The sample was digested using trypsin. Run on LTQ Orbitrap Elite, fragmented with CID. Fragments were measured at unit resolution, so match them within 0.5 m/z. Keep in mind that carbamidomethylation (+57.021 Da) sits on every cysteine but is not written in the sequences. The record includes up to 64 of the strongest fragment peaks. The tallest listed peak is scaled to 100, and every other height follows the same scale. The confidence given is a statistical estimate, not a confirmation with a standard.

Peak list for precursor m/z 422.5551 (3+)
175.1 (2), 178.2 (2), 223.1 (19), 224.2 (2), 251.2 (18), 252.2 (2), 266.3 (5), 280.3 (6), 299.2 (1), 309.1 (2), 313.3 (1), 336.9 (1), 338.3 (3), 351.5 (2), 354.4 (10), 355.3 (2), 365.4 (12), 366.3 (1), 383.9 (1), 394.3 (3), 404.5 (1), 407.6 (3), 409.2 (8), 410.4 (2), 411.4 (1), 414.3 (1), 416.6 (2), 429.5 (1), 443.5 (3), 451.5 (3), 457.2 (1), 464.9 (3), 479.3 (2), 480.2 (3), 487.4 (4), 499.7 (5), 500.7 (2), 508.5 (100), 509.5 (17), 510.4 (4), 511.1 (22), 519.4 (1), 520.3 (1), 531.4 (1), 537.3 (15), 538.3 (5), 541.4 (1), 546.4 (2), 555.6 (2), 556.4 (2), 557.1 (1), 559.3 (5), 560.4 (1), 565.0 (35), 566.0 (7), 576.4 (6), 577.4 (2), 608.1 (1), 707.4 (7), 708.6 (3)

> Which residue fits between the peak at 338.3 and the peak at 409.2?
For a gap of 70.9, the match is alanine (A), with residue mass 71.0.

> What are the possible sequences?
1. HIGGGHK(+42.01)QAYR, 99%

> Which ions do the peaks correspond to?
223.1 -> a(2) | 251.2 -> b(2) | 338.3 -> y(2) | 354.4 -> y(5)^2 | 365.4 -> b(7)^2 or b(4) | 409.2 -> y(3) | 410.4 -> y(3) isotope | 451.5 -> y(7)^2 | 464.9 -> b(9)^2 | 508.5 -> y(9)^2 | 537.3 -> y(4) | 538.3 -> y(4) isotope | 559.3 -> b(6) | 560.4 -> b(6) isotope | 565.0 -> y(10)^2 | 707.4 -> y(5) | 708.6 -> y(5) isotope